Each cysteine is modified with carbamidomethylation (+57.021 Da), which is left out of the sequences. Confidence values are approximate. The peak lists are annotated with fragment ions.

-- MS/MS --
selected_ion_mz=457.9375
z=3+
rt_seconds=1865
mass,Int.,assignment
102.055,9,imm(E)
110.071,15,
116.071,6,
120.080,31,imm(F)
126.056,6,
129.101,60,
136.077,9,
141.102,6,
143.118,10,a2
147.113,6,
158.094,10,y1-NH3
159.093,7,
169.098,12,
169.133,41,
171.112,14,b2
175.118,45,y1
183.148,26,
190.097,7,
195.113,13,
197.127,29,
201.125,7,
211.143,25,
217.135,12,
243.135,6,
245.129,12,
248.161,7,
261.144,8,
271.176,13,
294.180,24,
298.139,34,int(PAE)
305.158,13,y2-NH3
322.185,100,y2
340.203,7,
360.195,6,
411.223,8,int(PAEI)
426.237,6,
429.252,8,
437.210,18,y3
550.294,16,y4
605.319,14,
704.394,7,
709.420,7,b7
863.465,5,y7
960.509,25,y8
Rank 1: LGLKPAEIIDFR, 0.99
Mods: none
Calculated mass: 1370.7922 Da
Intensity explained: 46%
Measured neutral mass: 1370.791 Da
Order not shown by the fragments: L1-G2, L3-K4, A6-E7

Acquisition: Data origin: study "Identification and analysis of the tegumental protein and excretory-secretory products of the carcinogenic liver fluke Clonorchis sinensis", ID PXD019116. Species listed for the study: Rattus norvegicus and Clonorchis sinensis. Proteome characterisation of adult Clonorchis sinensis liver flukes, a carcinogenic parasite, to find excretory-secretory products, tegument proteins and outer surface proteins. Three fractions were each analysed once: 6-h culture supernatant, sequentially extracted tegument, and surface-biotinylated proteins purified by streptavidin. Conditions of this sample: time: adult stage. The sample was digested using trypsin. For these measurements the instrument was LTQ Orbitrap Elite.